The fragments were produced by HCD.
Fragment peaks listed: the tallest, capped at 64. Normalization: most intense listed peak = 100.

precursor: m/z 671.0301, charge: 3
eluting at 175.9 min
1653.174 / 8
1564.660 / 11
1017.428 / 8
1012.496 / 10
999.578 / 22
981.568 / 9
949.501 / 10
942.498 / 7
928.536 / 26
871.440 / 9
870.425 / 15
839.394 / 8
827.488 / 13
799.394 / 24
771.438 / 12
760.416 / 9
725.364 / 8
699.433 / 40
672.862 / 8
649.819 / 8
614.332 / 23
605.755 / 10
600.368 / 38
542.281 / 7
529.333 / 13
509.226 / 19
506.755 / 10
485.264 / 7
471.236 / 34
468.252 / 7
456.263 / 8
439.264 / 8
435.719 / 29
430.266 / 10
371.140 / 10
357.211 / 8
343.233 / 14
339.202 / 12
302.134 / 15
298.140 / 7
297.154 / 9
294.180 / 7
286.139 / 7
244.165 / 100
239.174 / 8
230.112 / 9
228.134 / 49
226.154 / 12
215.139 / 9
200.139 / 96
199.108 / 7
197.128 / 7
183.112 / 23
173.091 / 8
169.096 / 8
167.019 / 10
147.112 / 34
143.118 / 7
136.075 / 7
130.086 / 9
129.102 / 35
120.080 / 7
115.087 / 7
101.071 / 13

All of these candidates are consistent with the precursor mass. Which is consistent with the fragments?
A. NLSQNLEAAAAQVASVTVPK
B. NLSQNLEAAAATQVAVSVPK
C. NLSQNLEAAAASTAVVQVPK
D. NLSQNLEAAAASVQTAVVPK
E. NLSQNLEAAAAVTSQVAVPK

Best fit: B
Compare the matched b and y ions: 9 for A, 14 for B, 9 for C, 9 for D and 9 for E.

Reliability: 99%
Ions assigned:
244.17	y2
200.14	a2
228.13	b2
699.43	y7
600.37	y6
129.10	y1-H2O
147.11	y1
928.54	y9
799.39	b7
999.58	y10
870.43	b8
343.23	y3
827.49	y8
101.07	imm Q
529.33	y5
226.15	y2-H2O
430.27	y4
1012.50	b10
230.11	int. TQ
297.15	b3-H2O
130.09	y1-NH3
981.57	y10-H2O
173.09	int. AT
456.26	y9-NH3^2+
357.21	int. VAVS
298.14	b3-NH3
197.13	int. VP